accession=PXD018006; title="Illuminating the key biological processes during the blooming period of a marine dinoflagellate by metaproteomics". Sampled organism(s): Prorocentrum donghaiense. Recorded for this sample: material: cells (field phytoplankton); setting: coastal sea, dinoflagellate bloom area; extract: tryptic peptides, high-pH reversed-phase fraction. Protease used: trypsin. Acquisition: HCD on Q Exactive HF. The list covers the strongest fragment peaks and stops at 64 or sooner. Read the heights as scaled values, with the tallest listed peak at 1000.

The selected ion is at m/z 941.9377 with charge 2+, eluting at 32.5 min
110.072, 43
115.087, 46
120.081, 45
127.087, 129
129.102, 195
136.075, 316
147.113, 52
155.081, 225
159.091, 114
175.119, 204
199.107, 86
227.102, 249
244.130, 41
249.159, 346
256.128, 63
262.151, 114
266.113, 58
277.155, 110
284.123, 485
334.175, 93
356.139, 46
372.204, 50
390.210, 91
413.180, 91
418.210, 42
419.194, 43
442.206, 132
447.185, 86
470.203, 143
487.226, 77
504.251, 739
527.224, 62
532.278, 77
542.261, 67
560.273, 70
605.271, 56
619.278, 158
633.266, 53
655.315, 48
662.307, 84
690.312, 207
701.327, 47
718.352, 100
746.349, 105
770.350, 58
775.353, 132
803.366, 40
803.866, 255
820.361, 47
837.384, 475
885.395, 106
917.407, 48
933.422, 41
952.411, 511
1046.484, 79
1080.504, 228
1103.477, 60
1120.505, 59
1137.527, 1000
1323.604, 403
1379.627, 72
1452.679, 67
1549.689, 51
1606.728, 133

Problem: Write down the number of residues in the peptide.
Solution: 16 residues.

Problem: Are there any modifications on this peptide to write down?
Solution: No modification to report.

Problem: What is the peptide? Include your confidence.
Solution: LYGPEWGKDFADNQSR
Match confidence: almost certain

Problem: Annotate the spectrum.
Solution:
175.119	y1
262.151	y2
390.210	y3
504.251	y4
619.278	y5
690.312	y6
837.384	y7
952.411	y8
1080.504	y9
1137.527	y10
1323.604	y11
662.307	y11++
1549.689	y13
775.353	y13++
1606.728	y14
803.866	y14++
885.395	y15++
277.155	b2
334.175	b3
560.273	b5
746.349	b6
803.366	b7
1046.484	b9
1379.627	b12
487.226	y4-NH3
820.361	y7-NH3
1120.505	y10-NH3
542.261	b5-H2O
249.159	a2
532.278	a5
718.352	a6
933.422	parent-NH3++
127.087	internal GP-CO
155.081	internal GP
199.107	internal PE-CO
227.102	internal PE
244.130	internal KD
266.113	internal GPE-H2O
284.123	internal GPE
372.204	internal WGK
413.180	internal PEW
447.185	internal YGPE
470.203	internal GPEW
120.081	Imm-F
136.075	Imm-Y
159.091	Imm-W

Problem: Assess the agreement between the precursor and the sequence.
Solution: Computed m/z 941.9396, giving -2.0 ppm error.

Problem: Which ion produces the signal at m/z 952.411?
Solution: The peak at m/z 952.411 comes from y8, that is, the last 8 residues (DFADNQSR), charge 1+.

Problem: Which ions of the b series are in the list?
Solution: b2, b3, b5, b6, b7, b9 and b12.